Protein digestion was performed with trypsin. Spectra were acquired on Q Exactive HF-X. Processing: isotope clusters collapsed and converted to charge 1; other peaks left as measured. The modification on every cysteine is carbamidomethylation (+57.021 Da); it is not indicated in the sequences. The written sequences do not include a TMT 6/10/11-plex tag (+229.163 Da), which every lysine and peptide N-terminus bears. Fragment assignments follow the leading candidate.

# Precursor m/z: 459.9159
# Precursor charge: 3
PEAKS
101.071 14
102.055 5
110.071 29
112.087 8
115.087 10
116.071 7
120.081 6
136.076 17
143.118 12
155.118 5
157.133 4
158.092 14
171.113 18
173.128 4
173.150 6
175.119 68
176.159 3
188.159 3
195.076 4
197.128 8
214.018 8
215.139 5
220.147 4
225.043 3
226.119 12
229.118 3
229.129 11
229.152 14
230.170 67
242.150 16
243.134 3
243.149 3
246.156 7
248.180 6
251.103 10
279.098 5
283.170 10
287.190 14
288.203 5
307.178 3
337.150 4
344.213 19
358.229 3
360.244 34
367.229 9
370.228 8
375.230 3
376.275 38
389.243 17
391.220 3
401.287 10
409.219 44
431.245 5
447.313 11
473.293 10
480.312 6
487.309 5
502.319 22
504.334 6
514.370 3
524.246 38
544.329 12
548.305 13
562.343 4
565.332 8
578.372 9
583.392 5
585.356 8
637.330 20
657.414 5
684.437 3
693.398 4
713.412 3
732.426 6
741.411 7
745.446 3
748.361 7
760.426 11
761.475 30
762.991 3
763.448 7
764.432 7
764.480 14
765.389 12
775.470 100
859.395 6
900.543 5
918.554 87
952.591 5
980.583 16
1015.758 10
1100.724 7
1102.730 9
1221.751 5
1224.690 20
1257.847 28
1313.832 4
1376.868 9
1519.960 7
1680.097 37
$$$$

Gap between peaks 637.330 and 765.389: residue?
Observed difference: 128.059. Matching residue: glutamine (Q). Residue mass: 128.059.

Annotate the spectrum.
175.119 y(1), 230.170 intact tag, 409.219 y(3), 524.246 y(4), 360.244 a(2), 637.330 y(5), 136.076 imm Y, 158.092 y(1)-NH3, 101.071 imm Q, 287.190 b(1), 765.389 y(6), 229.129 y(2)-NH3, 112.087 imm R-NH3, 370.228 b(2)-H2O, 246.156 y(2), 748.361 y(6)-NH3, 741.411 b(5), 713.412 a(5)

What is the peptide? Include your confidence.
GTPQQIDYAR (high)

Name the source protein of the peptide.
Far upstream element-binding protein 1 (FUBP1, Q96AE4), residues 431 to 440.

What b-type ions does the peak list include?
b1 and b5.